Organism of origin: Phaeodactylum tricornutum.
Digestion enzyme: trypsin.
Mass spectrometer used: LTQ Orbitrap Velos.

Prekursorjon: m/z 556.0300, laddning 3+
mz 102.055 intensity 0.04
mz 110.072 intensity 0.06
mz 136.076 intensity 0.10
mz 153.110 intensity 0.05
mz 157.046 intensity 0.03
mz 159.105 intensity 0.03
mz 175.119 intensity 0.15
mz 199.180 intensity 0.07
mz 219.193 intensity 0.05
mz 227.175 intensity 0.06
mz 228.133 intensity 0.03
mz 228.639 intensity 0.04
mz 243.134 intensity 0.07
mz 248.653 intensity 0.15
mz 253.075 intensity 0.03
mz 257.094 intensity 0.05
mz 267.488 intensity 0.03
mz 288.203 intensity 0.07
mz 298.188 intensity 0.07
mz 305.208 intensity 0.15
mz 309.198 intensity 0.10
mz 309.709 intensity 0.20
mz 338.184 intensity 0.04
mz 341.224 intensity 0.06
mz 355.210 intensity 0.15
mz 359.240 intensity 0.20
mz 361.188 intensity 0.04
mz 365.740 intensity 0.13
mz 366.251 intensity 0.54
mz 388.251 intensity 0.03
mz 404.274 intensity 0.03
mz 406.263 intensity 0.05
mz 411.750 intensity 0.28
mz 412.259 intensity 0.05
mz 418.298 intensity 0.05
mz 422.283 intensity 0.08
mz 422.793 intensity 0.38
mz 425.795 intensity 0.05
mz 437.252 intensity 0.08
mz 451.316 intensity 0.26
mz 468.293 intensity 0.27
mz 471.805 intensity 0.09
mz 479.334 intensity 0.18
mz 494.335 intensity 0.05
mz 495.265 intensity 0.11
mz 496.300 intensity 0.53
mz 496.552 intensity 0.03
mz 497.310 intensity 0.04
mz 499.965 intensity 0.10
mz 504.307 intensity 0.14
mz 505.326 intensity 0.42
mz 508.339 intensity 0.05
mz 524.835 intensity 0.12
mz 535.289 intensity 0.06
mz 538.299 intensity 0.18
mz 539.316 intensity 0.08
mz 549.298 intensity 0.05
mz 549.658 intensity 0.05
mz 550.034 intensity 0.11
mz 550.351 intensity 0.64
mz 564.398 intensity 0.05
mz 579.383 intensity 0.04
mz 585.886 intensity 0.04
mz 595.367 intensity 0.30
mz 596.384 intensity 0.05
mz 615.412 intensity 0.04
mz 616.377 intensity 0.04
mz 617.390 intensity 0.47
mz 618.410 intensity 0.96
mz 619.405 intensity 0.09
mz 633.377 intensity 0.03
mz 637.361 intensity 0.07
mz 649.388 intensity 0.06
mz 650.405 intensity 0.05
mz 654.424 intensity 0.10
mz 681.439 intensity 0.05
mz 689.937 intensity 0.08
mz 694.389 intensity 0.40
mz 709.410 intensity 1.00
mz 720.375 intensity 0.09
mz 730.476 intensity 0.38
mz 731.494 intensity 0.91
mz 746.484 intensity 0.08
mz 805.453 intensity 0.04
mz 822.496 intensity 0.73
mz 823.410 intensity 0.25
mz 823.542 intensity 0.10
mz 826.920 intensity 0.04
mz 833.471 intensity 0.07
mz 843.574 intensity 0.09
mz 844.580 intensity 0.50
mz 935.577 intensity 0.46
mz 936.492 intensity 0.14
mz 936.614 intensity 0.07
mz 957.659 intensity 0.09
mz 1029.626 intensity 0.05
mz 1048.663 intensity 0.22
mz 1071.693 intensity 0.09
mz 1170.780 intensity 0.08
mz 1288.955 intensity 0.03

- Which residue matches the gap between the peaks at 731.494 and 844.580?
  Delta = 113.086; match: leucine or isoleucine (L/I) (residue mass 113.084).

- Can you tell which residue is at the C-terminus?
  R (arginine).

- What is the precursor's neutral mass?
  First m/z − 1.00728, then × 3: 1665.068 Da.

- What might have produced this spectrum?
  {"(itraq8)-TVIILLNVHALR": "near certain"}

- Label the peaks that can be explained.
  immonium H at 110.072 | y1 at 175.119 | II-CO internal at 199.180 | II internal at 227.175 | LN internal at 228.133 | y4²⁺ at 248.653 | y2 at 288.203 | y5²⁺ at 298.188 | y6²⁺ at 355.210 | y3 at 359.240 | b1 at 406.263 | y7²⁺ at 411.750 | y8²⁺ at 468.293 | y4 at 496.300 | b2 at 505.326 | y9²⁺ at 524.835 | prec-NH3³⁺ at 550.351 | y5 at 595.367 | b3 at 618.410 | b9²⁺ at 654.424 | b10²⁺ at 689.937 | y6 at 709.410 | b4 at 731.494 | b11²⁺ at 746.484 | y7 at 822.496 | b5 at 844.580 | y8 at 935.577 | b6 at 957.659 | y9 at 1048.663 | b7 at 1071.693 | b8 at 1170.780

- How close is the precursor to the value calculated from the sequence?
  The expected m/z is 556.0275, making the error +4.4 ppm.

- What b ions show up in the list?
  b1, b2, b3, b4, b5, b6, b7, b8, b9, b10 and b11.

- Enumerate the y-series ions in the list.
  y1, y2, y3, y4, y5, y6, y7, y8 and y9.